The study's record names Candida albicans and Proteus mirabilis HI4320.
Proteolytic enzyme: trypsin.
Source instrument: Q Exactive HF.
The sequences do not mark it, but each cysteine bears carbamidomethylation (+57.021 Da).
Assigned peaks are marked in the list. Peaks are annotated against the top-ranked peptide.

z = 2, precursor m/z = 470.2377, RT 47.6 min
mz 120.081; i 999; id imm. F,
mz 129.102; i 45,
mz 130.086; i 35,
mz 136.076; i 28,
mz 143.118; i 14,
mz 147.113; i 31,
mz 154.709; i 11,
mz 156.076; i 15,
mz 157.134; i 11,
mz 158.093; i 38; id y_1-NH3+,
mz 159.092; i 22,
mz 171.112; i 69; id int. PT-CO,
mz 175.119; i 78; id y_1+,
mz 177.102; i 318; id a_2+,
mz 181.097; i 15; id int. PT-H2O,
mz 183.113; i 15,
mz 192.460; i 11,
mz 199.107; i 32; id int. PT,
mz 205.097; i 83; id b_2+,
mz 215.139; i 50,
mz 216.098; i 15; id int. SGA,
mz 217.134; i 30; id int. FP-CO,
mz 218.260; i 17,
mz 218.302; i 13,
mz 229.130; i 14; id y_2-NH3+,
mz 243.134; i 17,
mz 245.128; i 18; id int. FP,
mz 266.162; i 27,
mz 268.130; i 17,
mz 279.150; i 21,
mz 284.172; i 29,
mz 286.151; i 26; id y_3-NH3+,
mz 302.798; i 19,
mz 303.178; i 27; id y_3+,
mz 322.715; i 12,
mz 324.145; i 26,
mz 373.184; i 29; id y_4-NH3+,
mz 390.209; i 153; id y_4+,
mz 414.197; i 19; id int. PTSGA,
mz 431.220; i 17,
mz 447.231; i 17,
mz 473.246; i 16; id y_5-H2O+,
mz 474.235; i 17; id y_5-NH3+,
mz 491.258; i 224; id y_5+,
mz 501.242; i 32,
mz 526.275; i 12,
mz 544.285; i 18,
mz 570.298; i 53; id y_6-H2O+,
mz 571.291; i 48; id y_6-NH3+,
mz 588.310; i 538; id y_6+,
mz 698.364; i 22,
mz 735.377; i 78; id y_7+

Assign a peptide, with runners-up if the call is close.
GFFPTSGAR, 99%

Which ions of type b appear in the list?
b2.

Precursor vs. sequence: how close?
m/z calculated: 470.2378. Resulting error: -0.2 ppm.

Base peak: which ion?
The peak at m/z 120.081 is imm. F: the immonium ion of phenylalanine.